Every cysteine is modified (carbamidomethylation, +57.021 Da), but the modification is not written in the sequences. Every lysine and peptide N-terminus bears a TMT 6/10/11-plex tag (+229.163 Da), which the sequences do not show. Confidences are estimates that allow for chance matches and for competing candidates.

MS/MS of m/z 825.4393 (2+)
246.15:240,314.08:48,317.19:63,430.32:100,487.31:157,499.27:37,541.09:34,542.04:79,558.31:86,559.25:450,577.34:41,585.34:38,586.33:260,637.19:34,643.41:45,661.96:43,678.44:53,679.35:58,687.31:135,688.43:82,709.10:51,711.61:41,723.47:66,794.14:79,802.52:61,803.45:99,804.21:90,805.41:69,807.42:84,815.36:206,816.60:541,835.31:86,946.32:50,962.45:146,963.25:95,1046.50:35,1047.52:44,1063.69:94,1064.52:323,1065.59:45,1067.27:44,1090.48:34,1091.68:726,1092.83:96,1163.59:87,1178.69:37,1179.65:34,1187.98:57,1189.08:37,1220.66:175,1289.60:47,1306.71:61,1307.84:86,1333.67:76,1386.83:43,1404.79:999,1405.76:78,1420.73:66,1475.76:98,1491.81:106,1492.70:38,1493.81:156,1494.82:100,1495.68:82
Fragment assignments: 246.15 [y2]; 559.25 [y5]; 835.31 [y7]; 1064.52 [y9]; 1163.59 [y10]; 1220.66 [y11]; 1333.67 [y12]; 317.19 [b1]; 430.32 [b2]; 487.31 [b3]; 586.33 [b4]; 687.31 [b5]; 815.36 [b6]; 962.45 [b7]; 1091.68 [b8]; 1289.60 [b10]; 1404.79 [b11]; 1475.76 [b12]; 946.32 [y8-NH3]; 1046.50 [y9-H2O]; 1047.52 [y9-NH3]; 1386.83 [b11-H2O]; 558.31 [a4]; 1063.69 [a8]; 816.60 [prec-H2O^2]; 1065.59 [y9+i]; 1092.83 [b8+i]; 1405.76 [b11+i]
Sequence: SLGVTQFEPTDAR
Reliability: 0.99
Molecular formula: C69[13C]4H117N18[15N]O24
Monoisotopic mass: 1648.8623 Da
Precursor error: +1.0 ppm
Intensity explained: 71%
Cleavages seen: 11 of 12
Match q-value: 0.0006
Protein's organism: Paratrimastix pyriformis
Order not shown by the fragments: P9-T10

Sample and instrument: Species sampled: Paratrimastix pyriformis. Sample details: material: cells; tmt channels: differential centrifugation subcellular fractions (LOPIT). The proteins were cleaved with trypsin. Instrument: Orbitrap Fusion; fragmentation: CID. Expect fragment mass errors of up to 0.5 m/z.